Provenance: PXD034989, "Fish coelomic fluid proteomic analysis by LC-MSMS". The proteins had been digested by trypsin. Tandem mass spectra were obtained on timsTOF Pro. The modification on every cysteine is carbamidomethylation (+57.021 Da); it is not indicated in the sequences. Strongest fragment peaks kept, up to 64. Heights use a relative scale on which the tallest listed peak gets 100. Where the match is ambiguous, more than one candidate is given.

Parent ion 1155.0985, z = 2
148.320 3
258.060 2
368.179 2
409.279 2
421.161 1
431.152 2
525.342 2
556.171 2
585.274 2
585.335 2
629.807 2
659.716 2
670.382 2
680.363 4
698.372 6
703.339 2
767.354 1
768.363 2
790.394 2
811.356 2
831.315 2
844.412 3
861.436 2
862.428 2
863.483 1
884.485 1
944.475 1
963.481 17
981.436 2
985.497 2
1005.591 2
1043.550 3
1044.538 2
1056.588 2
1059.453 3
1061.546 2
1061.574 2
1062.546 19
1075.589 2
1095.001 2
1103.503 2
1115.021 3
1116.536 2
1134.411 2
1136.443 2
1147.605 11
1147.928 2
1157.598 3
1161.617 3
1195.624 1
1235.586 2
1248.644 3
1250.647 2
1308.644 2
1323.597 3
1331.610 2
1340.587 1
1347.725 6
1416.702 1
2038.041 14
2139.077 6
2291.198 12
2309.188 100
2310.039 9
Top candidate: GLTPDTIYTVSVVPVYEVGDGK
Match confidence: probable, 90%
Modifications: none; Formula: C105H165N23O35; Error: -0.6 ppm; Share of listed intensity explained: 62%; Cleavages seen: 10 of 21; Order not fixed by the main ion series: G1-L2, P4-I7, P14-V15, Y16-K22
What each peak is: a(7) 670.382; b(7)-H2O 680.363; b(7) 698.372; y(7) 767.354; b(8) 861.436; b(9)-H2O 944.475; y(9) 963.481; b(10)-H2O 1043.550; y(10)-H2O 1044.538; b(10) 1061.546; y(10) 1062.546; y(11) 1161.617; y(12) 1248.644; y(13) 1347.725; y(19) 2038.041; y(20) 2139.077; parent 2309.188